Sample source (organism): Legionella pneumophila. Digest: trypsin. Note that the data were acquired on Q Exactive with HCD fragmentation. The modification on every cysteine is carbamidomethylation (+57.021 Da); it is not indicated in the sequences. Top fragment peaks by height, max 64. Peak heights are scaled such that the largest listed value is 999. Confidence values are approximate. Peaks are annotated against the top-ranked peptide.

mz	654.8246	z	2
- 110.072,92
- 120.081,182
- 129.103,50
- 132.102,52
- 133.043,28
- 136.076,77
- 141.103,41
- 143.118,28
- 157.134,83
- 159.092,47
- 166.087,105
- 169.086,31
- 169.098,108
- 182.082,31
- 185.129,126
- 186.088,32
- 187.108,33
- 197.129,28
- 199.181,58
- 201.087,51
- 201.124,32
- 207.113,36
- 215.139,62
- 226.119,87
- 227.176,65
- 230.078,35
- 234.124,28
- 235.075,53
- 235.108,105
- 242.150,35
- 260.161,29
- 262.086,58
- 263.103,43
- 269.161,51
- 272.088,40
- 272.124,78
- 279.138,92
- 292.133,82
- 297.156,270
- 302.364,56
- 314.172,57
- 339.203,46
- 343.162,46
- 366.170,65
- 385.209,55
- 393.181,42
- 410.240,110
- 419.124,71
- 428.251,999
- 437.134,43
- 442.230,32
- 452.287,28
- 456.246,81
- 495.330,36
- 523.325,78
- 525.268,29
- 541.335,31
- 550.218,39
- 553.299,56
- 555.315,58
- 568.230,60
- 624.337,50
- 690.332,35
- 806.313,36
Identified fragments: 132.10 is y1 +L; 279.14 is y2 +M[+15.9949]; 366.17 is y3 +S; 568.23 is y5 +SD; 185.13 is b2 +LA; 314.17 is b3 +E; 385.21 is b4 +A; 456.25 is b5 +A; 555.32 is b6 +V; 215.14 is y2-CH4SO; 550.22 is y5-H2O; 690.33 is y7-CH4SO; 624.34 is b7-H2O; 157.13 is a2; 428.25 is a5
Candidates, best first:
1) LAEAAVSVSDSM[+15.9949]L | 99%
PTMs: oxidation on M12; Elemental formula: C54H93N13O22S; Calculated mass: 1307.6279 Da; Mass error: +5.2 ppm; Bonds covered: 9 of 12; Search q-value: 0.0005; Residues the ladder does not order: L1-A2, S7-V8, S9-D10